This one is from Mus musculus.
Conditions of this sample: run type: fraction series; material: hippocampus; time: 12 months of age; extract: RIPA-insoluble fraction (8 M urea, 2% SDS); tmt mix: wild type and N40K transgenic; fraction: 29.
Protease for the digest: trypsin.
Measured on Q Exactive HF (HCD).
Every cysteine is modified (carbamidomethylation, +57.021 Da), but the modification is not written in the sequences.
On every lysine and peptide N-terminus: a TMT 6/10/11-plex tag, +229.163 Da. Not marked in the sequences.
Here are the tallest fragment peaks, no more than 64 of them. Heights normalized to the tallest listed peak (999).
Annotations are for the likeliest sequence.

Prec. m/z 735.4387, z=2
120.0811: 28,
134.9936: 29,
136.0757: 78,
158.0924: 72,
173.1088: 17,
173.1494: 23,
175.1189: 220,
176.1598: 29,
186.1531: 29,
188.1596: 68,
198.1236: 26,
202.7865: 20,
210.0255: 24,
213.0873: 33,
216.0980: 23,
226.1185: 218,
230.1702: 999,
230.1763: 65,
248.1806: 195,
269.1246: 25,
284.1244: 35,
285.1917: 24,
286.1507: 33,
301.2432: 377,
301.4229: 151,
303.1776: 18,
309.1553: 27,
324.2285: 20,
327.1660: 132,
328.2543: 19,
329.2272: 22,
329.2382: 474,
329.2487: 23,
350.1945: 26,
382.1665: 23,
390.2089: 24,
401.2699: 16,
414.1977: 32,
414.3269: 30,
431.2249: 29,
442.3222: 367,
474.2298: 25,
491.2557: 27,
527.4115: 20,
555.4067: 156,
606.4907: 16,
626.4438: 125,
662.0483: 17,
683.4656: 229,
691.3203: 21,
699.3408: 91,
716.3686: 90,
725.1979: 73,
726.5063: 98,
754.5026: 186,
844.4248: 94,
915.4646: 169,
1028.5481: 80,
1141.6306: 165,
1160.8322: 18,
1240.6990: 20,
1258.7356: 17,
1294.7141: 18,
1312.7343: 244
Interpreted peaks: 175.1189 y1 +R, 303.1776 y2 +Q, 390.2089 y3 +S, 491.2557 y4 +T, 716.3686 y6 +PQ, 844.4248 y8 +GA, 915.4646 y9 +A, 1028.5481 y10 +L, 1141.6306 y11 +L, 329.2382 b1 +V, 442.3222 b2 +L, 555.4067 b3 +L, 626.4438 b4 +A, 683.4656 b5 +G, 754.5026 b6 +A, 158.0924 y1-NH3, 286.1507 y2-NH3, 474.2298 y4-NH3, 699.3408 y6-NH3, 301.2432 a1, 414.3269 a2, 527.4115 a3, 726.5063 a6, 198.1236 PQ-CO internal, 216.0980 SQ internal, 226.1185 PQ internal, 309.1553 PQT-H2O internal, 327.1660 PQT internal, 414.1977 PQTS internal, 230.1702 whole tag
ID: VLLAGAPQTSQR
Confidence: very high, 99%
Mods: only the fixed ones; Calculated mass: 1468.8565 Da; Bonds covered: 10 of 11; Protein match: Lysyl oxidase homolog 1 (Loxl1, P97873); Protein positions: 75-86